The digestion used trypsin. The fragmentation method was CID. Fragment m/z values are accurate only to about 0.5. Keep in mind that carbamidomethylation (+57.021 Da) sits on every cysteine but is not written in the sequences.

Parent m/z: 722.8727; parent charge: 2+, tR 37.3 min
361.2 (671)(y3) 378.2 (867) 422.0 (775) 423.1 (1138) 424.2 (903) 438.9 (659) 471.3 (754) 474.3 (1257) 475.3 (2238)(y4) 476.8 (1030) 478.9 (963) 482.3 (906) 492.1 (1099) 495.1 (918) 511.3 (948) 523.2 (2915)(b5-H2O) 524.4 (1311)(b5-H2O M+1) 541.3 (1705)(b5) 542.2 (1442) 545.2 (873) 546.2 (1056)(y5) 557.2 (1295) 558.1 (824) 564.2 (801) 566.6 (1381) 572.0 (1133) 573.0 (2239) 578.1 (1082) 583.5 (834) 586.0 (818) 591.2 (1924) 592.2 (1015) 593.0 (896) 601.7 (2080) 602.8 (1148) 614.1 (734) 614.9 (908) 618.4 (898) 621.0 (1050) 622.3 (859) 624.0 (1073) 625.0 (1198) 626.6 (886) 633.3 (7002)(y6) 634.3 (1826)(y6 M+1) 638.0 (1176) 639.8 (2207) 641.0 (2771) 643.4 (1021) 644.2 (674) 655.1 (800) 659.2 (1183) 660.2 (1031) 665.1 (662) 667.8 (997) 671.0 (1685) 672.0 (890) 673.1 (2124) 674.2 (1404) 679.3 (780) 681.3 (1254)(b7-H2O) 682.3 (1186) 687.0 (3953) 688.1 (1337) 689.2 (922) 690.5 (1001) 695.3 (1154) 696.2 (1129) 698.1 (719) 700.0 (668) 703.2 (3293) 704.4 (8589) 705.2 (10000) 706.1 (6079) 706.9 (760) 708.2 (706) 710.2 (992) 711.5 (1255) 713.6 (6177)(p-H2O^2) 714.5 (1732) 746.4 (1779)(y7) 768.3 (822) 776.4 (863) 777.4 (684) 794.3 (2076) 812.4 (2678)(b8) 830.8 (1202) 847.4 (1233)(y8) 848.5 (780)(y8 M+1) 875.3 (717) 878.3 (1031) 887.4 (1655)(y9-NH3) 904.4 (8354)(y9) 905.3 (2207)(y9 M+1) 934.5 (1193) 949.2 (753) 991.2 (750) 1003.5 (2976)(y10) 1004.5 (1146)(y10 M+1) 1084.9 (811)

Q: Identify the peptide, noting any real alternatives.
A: EIAQVGTISANGER
Probability: 0.99
Lower-ranked matches: none in contention